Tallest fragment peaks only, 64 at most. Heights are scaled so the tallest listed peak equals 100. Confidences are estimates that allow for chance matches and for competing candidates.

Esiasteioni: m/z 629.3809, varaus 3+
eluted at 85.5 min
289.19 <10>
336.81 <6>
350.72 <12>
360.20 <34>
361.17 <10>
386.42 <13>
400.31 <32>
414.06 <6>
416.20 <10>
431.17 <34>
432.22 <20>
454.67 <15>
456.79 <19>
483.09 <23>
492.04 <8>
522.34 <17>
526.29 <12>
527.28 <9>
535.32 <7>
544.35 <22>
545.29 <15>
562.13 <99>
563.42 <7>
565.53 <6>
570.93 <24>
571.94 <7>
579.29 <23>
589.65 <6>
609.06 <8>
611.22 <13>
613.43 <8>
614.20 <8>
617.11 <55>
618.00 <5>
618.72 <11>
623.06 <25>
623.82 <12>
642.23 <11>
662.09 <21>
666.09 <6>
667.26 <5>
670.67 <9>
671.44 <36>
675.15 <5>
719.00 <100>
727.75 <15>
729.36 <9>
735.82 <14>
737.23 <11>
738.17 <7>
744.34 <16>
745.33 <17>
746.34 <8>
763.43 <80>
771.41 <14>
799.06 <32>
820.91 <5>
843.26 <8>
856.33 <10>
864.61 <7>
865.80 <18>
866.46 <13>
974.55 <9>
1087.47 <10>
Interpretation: [+229.1629]-K[+229.1629]LVLMNSPEAVAR
Confidence: very strong
Mods: a TMT 6/10/11-plex tag on the N-terminus and a TMT 6/10/11-plex tag on K1; Calculated mass: 1885.1225 Da; Error: -0.9 ppm; Explained intensity: 25%; Bond coverage: 9 of 12; Source protein: 6-deoxyerythronolide-B synthase EryA1 (PAPYR_2110, A0ABQ8UUU9); Organism: Paratrimastix pyriformis; Observed mass: 1885.121 Da
Matched peaks: 416.20 (y4), 642.23 (y6), 729.36 (y7), 843.26 (y8), 974.55 (y9), 1087.47 (y10), 544.35 (y10 2+), 350.72 (b2 2+), 400.31 (b3 2+), 456.79 (b4 2+), 522.34 (b5 2+), 579.29 (b6 2+), 623.06 (b7 2+), 671.44 (b8 2+), 735.82 (b9 2+), 820.91 (b11 2+), 535.32 (y10-H2O 2+), 771.41 (b10 2+ or a3)

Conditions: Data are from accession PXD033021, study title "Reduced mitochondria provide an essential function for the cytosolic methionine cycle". The sample under study is from Paratrimastix pyriformis. Sample conditions: material: cells; tmt channels: differential centrifugation subcellular fractions (LOPIT). Proteolysis was carried out with trypsin. Acquired on Orbitrap Fusion with CID. Fragments were measured at unit resolution, so match them within 0.5 m/z.